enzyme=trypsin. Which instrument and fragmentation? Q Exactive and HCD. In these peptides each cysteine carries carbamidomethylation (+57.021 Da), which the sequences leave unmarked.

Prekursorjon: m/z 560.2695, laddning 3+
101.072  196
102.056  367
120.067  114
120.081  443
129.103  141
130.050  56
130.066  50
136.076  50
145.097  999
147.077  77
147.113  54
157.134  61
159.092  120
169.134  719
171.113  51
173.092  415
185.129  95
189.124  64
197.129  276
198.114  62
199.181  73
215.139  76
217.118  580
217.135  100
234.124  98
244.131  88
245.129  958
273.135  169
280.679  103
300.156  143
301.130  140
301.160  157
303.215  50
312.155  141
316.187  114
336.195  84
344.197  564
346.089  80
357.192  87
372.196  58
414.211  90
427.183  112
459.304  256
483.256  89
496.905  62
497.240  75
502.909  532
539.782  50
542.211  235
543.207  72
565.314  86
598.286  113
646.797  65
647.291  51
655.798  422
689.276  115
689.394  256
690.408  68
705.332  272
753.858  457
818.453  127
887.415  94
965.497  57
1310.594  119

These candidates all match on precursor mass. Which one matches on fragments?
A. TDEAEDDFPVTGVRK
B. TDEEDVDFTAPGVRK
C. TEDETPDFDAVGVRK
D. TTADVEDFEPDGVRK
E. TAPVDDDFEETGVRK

E, namely TAPVDDDFEETGVRK. For the b and y ions, the match counts are 4 for A, 4 for B, 3 for C, 4 for D and 13 for E.

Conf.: almost certain, 99%
Annotation: 147.113 y1 | 303.215 y2 | 459.304 y4 | 280.679 y5++ | 689.394 y6 | 965.497 y8 | 483.256 y8++ | 598.286 y10++ | 1310.594 y11 | 655.798 y11++ | 705.332 y12++ | 753.858 y13++ | 502.909 y13+++ | 173.092 b2 | 129.103 y1-H2O | 336.195 y6-H2O++ | 646.797 y11-H2O++ | 647.291 y11-NH3++ | 145.097 a2 | 312.155 PVD internal | 346.089 DDD internal | 427.183 PVDD internal | 542.211 PVDDD internal | 689.276 PVDDDF internal | 102.056 imm. E | 120.081 imm. F